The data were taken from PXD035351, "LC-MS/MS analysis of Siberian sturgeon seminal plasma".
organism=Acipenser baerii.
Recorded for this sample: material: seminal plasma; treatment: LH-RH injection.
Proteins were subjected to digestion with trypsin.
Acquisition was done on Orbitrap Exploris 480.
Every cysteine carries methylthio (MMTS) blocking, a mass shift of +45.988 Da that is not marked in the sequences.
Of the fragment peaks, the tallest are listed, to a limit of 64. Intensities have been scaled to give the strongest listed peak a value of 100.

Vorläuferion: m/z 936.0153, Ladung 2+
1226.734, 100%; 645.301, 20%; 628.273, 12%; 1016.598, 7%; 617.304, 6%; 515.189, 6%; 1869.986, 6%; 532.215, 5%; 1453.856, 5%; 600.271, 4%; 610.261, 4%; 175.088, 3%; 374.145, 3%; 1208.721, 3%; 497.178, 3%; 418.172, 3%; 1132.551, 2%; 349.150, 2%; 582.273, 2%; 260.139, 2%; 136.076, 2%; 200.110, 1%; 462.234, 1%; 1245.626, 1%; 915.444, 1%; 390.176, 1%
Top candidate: SAGW[Oxidation]NIPIGTLVSEGILK
Posterior probability: 35%
Alternative assignments: another sequence or form, probability 65%
Measured neutral mass: 1870.016 Da
Annotation:
- GW[Oxidation]N internal, 374.145
- a_4, 390.176
- b_4, 418.172
- b_5-NH3, 515.189
- b_5, 532.215
- a_6, 617.304
- b_6-NH3, 628.273
- b_6, 645.301
- y_10, 1016.598
- y_12-H2O, 1208.721
- y_12, 1226.734
- y_14, 1453.856